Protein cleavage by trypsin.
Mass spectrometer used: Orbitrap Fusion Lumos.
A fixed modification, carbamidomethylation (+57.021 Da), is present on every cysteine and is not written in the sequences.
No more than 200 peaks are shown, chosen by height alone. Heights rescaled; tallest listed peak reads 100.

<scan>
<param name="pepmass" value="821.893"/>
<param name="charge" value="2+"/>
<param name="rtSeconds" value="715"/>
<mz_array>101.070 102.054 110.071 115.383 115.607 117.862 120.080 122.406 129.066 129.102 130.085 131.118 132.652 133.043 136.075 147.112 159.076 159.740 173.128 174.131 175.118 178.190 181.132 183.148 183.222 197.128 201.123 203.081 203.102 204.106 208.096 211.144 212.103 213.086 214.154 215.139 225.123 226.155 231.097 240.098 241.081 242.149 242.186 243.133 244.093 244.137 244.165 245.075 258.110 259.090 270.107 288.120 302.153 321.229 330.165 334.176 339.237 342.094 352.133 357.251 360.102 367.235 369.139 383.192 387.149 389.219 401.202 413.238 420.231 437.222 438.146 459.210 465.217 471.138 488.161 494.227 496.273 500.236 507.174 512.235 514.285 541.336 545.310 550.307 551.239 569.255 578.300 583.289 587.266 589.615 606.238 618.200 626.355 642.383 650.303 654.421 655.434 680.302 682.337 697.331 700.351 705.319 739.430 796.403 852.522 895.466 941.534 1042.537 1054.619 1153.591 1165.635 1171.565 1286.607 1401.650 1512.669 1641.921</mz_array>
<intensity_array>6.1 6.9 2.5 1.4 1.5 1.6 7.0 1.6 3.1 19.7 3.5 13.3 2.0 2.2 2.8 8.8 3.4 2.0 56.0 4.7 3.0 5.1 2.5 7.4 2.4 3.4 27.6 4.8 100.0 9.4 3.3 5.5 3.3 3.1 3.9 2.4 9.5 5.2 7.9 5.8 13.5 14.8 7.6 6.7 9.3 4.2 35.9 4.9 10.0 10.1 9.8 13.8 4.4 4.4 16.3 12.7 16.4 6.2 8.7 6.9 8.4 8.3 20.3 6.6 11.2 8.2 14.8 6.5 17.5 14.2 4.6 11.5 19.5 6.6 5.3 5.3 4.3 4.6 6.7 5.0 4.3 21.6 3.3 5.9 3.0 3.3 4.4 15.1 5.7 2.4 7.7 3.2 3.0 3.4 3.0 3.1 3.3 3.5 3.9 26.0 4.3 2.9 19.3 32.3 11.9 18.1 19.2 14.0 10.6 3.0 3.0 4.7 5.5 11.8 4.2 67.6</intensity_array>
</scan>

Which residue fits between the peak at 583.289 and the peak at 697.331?
With a residue mass of 114.043, asparagine (N) matches the gap of 114.042.

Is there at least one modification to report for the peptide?
No, none.

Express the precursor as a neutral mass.
1641.771 Da, from (m/z − 1.00728) × 2.

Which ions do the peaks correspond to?
101.070 Imm-Q
102.054 Imm-E
120.080 Imm-F
129.102 y1-H2O
130.085 y1-NH3
133.043 Imm-C(cam)
136.075 Imm-Y
147.112 y1
214.154 a2
225.123 b2-NH3
242.149 b2
242.186 y2-H2O
583.289 y4
680.302 y5-NH3
697.331 y5
796.403 y6
895.466 y7
1042.537 y8
1286.607 y10
1512.669 y12-NH3

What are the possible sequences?
IQDDEFVVNYCLK
Posterior probability: 99%

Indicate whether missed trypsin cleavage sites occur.
Zero missed sites.